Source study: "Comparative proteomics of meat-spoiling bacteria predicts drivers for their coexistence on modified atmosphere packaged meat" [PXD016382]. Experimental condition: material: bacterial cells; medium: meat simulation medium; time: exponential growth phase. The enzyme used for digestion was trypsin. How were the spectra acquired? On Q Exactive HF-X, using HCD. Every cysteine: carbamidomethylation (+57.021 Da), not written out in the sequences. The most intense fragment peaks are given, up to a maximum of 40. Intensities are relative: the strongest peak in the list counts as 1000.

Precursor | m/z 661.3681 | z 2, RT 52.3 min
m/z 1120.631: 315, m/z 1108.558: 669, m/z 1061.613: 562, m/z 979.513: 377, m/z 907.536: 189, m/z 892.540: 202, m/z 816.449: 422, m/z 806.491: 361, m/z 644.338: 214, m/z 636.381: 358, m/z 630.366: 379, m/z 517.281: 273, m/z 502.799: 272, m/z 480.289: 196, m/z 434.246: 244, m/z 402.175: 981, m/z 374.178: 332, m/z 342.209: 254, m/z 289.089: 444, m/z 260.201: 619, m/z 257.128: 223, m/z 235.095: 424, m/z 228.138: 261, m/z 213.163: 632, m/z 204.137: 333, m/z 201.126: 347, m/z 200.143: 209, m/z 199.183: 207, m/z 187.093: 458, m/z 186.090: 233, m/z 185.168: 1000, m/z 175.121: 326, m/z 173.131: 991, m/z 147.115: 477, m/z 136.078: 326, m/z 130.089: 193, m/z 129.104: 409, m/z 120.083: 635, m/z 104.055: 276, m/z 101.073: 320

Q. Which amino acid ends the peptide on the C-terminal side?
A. That is lysine (K).

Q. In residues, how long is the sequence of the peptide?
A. Length: 13 residues.

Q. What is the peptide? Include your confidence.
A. M(ox)LGPTGIGVLYGK
P(correct): 90%
Close rivals: nothing close

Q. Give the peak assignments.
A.
imm(M): 104.055
y1-H2O: 129.104
y1-NH3: 130.089
imm(Y): 136.078
y1: 147.115
y2: 204.137
internal GIG: 228.138
y4: 480.289
y10++: 502.799
y6: 636.381
y8: 806.491
y9: 907.536
y11: 1061.613
Probable second peptide in the scan: IVEYWIQVDR (2+, m/z 660.85): y1 175.121, b2 213.163, b3 342.209, y4 517.281, y5 630.366, y6 816.449, y7 979.513, y8 1108.558